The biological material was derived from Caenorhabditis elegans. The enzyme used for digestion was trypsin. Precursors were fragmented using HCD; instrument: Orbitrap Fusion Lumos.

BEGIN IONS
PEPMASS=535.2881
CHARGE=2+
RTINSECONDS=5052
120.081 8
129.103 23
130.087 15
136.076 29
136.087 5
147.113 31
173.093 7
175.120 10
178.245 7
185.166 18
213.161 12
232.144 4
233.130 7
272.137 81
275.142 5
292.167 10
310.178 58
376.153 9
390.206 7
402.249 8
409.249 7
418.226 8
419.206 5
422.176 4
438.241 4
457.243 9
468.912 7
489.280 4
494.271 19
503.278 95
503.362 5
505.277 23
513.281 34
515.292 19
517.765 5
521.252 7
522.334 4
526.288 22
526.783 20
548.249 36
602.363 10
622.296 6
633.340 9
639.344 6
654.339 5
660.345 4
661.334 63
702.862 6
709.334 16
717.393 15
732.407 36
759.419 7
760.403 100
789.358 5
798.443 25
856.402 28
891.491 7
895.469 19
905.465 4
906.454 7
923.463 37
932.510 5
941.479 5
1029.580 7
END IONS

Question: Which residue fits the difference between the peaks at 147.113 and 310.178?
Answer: The spacing comes out at 163.065. That corresponds to tyrosine (Y), residue mass 163.063.

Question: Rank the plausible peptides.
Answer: RN[+0.9840]FEIVYK
Certainty: secure, 99%

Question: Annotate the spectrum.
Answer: 760.403 b6, 272.137 b2, 661.334 b5, 310.178 y2, 923.463 b7, 548.249 b4, 732.407 a6, 147.113 y1, 136.076 Imm-Y, 798.443 y6, 129.103 y1-H2O, 526.288 prec-H2O^2, 526.783 prec-NH3^2, 895.469 y7-H2O, 185.166 int(IV-CO), 130.087 y1-NH3, 213.161 int(IV), 292.167 y2-H2O, 457.243 y7^2, 633.340 a5, 120.081 Imm-F, 409.249 y3, 390.206 int(FEI), 419.206 b3, 522.334 y4, 905.465 b7-H2O

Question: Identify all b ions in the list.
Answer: b2, b3, b4, b5, b6 and b7.